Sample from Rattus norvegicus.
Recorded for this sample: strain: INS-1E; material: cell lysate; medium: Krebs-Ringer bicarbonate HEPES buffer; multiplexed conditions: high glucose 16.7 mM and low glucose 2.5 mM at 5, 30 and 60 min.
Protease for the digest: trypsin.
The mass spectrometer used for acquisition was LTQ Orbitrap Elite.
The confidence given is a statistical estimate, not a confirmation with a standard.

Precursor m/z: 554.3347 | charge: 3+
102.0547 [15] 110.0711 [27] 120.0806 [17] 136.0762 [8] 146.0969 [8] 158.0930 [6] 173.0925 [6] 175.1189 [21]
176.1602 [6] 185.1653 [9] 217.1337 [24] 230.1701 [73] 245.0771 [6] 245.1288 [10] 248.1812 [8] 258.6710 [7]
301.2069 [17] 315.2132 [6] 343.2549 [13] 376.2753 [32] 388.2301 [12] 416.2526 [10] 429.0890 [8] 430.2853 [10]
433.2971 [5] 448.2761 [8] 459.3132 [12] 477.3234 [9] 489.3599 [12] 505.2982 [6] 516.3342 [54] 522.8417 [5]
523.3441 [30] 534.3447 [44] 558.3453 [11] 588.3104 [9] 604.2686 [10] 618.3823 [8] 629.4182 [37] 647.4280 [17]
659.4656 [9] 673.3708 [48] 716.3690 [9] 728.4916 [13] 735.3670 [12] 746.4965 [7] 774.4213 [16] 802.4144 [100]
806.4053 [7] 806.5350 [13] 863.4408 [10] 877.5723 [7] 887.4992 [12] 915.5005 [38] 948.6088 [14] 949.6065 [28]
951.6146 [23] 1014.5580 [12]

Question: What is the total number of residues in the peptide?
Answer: It has 11 residues.

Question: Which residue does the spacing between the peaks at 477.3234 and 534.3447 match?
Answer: Gap of 57.0213 observed, consistent with residue mass 57.0215 for glycine (G).

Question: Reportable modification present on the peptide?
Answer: Yes, this peptide has a TMT 6/10/11-plex tag on the N-terminus and a TMT 6/10/11-plex tag on K11.

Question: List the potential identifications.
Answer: [TMT6plex]-LSQDEIVLGTK[TMT6plex] [0.99]

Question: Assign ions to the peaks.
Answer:
376.2753,y1
477.3234,y2
534.3447,y3
647.4280,y4
746.4965,y5
343.2549,b1
430.2853,b2
558.3453,b3
673.3708,b4
802.4144,b5
915.5005,b6
1014.5580,b7
459.3132,y2-H2O
516.3342,y3-H2O
258.6710,y3-H2O²⁺
629.4182,y4-H2O
315.2132,y4-H2O²⁺
728.4916,y5-H2O
774.4213,a5
887.4992,a6
245.0771,int DE
102.0547,Imm-E
230.1701,tag ion

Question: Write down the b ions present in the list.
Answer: b1, b2, b3, b4, b5, b6 and b7.

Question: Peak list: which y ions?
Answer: y1, y2, y3, y4 and y5.